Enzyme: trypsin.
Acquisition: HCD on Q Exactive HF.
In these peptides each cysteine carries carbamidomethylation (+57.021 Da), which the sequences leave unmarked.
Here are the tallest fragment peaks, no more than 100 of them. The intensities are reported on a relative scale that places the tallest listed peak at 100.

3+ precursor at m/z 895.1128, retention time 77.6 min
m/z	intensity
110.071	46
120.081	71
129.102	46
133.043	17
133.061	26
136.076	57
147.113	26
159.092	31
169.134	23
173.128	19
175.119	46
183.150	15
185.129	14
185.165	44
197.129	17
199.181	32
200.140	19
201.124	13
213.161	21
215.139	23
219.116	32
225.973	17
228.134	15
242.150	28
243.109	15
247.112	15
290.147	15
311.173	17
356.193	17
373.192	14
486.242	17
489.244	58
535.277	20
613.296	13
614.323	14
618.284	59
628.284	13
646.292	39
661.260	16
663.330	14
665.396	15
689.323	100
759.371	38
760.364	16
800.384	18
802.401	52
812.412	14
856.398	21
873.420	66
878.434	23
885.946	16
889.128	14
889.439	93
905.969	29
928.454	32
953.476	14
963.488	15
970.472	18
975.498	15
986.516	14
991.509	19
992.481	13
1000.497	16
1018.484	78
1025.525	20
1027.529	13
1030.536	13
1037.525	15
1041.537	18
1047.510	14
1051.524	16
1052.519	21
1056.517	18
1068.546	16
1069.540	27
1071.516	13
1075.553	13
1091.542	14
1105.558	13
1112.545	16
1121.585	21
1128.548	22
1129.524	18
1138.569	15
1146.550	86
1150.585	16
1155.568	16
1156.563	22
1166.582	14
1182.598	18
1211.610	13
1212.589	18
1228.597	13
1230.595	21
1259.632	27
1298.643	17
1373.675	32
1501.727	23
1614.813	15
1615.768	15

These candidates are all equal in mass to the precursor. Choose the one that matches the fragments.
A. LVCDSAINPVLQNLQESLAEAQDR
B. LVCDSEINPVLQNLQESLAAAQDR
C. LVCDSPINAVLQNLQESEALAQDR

A, sequence LVCDSAINPVLQNLQESLAEAQDR.

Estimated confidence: 0.99
Peak identities: y6 = 689.323 | y8 = 889.439 | y10 = 1146.550 | y9 = 1018.484 | b8 = 873.420 | y5 = 618.284 | y4 = 489.244 | y7 = 802.401 | y1 = 175.119 | a2 = 185.165 | b6 = 646.292 | b7 = 759.371 | y12 = 1373.675 | y16++ = 905.969 | internal-LQ = 242.150 | y11 = 1259.632 | b10 = 1069.540 | internal-PV-CO = 169.134 | y13 = 1501.727 | y10-H2O = 1128.548 | b8-NH3 = 856.398 | b10-NH3 = 1052.519 | b2 = 213.161 | internal-IN-CO = 200.140 | internal-SL-CO = 173.128 | b9 = 970.472 | a10 = 1041.537 | y10-NH3 = 1129.524 | internal-PV = 197.129 | C(cam) immonium = 133.043 | internal-NPV = 311.173 | internal-LQN = 356.193 | b10-H2O = 1051.524 | y2 = 290.147 | internal-PVLQNL = 665.396 | y14 = 1614.813 | internal-QN = 243.109 | internal-IN = 228.134 | b3 = 373.192 | precursor-H2O+++ = 889.128 | internal-AI = 185.129 | internal-SL = 201.124 | b6-H2O = 628.284